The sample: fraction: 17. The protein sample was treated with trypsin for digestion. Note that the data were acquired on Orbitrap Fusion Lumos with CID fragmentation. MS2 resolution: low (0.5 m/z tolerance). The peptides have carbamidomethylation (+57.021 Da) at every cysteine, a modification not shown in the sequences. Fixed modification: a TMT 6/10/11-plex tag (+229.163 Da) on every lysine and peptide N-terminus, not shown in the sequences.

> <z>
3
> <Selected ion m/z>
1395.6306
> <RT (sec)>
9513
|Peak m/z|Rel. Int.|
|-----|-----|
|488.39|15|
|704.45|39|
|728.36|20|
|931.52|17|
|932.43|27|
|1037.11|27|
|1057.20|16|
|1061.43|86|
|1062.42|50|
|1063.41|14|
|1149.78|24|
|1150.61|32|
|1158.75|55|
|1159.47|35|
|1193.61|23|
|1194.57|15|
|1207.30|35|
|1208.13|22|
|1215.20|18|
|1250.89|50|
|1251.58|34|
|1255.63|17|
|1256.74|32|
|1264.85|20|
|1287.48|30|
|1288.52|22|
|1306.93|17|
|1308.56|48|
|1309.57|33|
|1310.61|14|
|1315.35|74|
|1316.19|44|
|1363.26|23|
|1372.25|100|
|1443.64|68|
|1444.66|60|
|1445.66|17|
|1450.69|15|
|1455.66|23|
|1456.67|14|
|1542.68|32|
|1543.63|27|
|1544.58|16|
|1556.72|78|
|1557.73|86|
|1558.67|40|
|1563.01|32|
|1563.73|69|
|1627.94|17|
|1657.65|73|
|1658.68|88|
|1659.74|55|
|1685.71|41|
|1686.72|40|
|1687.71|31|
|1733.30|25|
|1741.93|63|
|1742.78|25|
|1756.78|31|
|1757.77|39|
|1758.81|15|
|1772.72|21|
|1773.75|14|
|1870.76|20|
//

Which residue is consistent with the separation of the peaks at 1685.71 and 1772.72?
Gap of 87.01 observed, consistent with residue mass 87.03 for serine (S).

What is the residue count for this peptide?
35 amino acid residues.

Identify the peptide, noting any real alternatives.
DNGPDGM(+15.99)EPEGVIESNWNEIVDSFDDM(+15.99)NLSESLLR
Match confidence: 99%

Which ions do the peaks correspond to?
- y4, 488.39
- y6, 704.45
- b5, 728.36
- y8, 931.52
- b7, 932.43
- b17^2, 1037.11
- y18^2, 1057.20
- b8, 1061.43
- b8 13C, 1062.42
- b19-18^2 or y19^2, 1149.78
- b19^2, 1158.75
- y10, 1193.61
- y10 13C, 1194.57
- y20^2, 1207.30
- b20^2, 1215.20
- y21^2, 1250.89
- b21-18^2, 1255.63
- b21^2, 1264.85
- b10, 1287.48
- b10 13C, 1288.52
- y11, 1308.56
- y11 13C, 1309.57
- y22^2, 1315.35
- b12, 1443.64
- b12 13C, 1444.66
- y12, 1455.66
- y12 13C, 1456.67
- y13, 1542.68
- y13 13C, 1543.63
- b13, 1556.72
- b13 13C, 1557.73
- y27^2, 1563.01
- y14, 1657.65
- y14 13C, 1658.68
- b14, 1685.71
- b14 13C, 1686.72
- y15, 1756.78
- y15 13C, 1757.77
- b15, 1772.72
- b15 13C, 1773.75

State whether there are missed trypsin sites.
Missed sites: 0.